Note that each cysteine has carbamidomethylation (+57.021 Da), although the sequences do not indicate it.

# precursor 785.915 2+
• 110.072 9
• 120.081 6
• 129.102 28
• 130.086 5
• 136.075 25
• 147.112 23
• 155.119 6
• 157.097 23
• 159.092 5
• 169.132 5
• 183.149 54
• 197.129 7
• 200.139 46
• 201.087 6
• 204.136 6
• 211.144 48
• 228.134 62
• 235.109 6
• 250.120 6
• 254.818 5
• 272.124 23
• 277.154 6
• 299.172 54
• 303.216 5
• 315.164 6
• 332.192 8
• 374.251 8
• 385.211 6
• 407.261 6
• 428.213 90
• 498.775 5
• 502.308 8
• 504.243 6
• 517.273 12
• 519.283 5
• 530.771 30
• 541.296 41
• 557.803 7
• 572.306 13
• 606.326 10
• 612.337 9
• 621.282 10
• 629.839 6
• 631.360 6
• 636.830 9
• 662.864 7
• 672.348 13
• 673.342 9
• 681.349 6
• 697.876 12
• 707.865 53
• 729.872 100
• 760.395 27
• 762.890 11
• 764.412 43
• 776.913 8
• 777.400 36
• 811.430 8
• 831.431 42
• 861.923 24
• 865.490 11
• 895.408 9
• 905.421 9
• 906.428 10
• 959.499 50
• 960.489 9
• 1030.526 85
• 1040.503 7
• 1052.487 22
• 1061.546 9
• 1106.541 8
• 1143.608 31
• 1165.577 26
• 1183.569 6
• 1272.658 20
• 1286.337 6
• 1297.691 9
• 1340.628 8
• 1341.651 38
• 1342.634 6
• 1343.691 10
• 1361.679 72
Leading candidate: (carb)-IAAEIAQAEEQARK - 99%
Matched intensity: 53%; Protein: SWI/SNF-related matrix-associated actin-dependent regulator of chromatin subfamily E member 1 (SMARCE1, Q969G3); Organism: Homo sapiens; Precursor neutral mass: 1569.815 Da
Annotated peaks:
b4	428.213
y9	1030.526
b2	228.134
b3	299.172
y13++	707.865
y8	959.499
a2	200.139
y7	831.431
b5	541.296
parent-NH3++	777.400
y10	1143.608
a1	129.102
y6	760.395
b1	157.097
AAE internal	272.124
y1	147.112
b10-NH3	1052.487
y11	1272.658
y10++	572.306
y12++	672.348
y12	1343.691
b6	612.337
y11++	636.830
b8	811.430
y4	502.308
y3	374.251
parent-H2O++	776.913
AAEI internal	385.211
AE internal	201.087
y2	303.216
y1-NH3	130.086

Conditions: Biological source: Homo sapiens. Conditions of this sample: strain: U2OS; treatment: hydroxyurea; time: 2 h; extract: His10-SUMO-2 conjugate purification (denaturing). Protease used: trypsin. Acquired with HCD fragmentation.